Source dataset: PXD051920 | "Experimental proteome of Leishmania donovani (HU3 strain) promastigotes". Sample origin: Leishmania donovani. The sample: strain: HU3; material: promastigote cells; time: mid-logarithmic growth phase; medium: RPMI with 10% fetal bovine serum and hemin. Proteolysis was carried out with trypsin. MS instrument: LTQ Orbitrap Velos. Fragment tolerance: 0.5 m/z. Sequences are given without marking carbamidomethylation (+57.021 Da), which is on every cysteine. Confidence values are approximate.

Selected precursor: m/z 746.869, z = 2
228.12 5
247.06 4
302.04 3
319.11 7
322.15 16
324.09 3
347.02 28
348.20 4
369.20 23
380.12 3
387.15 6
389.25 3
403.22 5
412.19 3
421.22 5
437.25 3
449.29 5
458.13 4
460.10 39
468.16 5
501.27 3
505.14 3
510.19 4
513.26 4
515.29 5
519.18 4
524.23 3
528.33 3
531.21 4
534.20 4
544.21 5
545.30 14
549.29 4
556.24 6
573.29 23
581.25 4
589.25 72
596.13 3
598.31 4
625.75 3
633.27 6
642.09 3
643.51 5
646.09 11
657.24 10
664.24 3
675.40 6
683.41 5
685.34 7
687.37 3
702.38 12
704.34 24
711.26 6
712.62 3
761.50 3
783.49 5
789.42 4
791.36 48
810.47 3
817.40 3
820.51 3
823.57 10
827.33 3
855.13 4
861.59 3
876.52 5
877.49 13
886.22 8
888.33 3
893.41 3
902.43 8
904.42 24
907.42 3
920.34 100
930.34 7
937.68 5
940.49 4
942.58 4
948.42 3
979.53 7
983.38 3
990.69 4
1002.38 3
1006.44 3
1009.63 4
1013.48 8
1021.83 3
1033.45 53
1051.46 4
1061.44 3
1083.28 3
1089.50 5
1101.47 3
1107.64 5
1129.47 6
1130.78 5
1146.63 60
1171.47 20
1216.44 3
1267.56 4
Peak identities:
  920.34 y8
  589.25 y5
  1146.63 y10
  1033.45 y9
  791.36 y7
  460.10 b3
  347.02 b2
  704.34 y6
  904.42 b7
  573.29 b4
  1171.47 b10
  322.15 y2
  545.30 a4
  702.38 b5
  902.43 y8-H2O
  319.11 a2
  403.22 y3-H2O
  421.22 y3
  789.42 b6
  983.38 b8-H2O
Proposed peptide: WCLIESDPAVFR
Chance of being right: 0.99
Runners-up: none close
Modified residues: only the fixed ones; Share of listed intensity explained: 60%; Cleavages seen: 8 of 11; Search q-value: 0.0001; Protein: Ubiquitin carboxyl-terminal hydrolase (CGC20_11675, A0A3S7WY30); Position in protein: 8-19; Species: Leishmania donovani; Observed mass: 1491.723 Da; Residues whose order the peaks leave open: W1-C2, P8-A9, F11-R12